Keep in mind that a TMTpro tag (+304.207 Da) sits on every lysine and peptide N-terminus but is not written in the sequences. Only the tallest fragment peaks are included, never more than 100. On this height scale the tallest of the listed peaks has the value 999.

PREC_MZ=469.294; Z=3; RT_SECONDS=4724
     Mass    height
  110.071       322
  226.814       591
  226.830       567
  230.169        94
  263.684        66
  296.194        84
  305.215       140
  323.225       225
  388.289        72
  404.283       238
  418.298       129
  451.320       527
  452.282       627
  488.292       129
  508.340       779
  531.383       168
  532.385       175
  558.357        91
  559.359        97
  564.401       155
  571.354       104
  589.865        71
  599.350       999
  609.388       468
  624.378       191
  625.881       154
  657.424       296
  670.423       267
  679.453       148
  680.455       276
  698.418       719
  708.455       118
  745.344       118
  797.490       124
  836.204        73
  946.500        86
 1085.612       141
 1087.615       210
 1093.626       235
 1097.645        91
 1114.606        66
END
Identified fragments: 451.320 y1 | 508.340 y2 | 609.388 y3 | 708.455 y4 | 452.282 b1 | 599.350 b2 | 698.418 b3 | 797.490 b4 | 296.194 y3-H2O²⁺ | 571.354 a2 | 670.423 a3 | 305.215 tag ion
Interpretation: FFVVTGK, 99%
Modified residues: only the fixed ones
Theoretical neutral mass: 1404.8626 Da
Bonds covered: 6 of 6
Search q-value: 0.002
Organism: Bdellovibrio bacteriovorus
Residues whose order the peaks leave open: none

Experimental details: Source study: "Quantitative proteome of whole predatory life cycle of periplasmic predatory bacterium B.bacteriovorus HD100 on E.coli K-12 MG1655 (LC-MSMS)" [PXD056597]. The biological source of the sample is Bdellovibrio bacteriovorus HD100. Sample details: strain: HD100 and K-12 MG1655; material: cell pellet; genotype: wild type; medium: Ca/HEPES buffer. The proteins had been digested by trypsin. Tandem mass spectra were obtained on Orbitrap Fusion Lumos.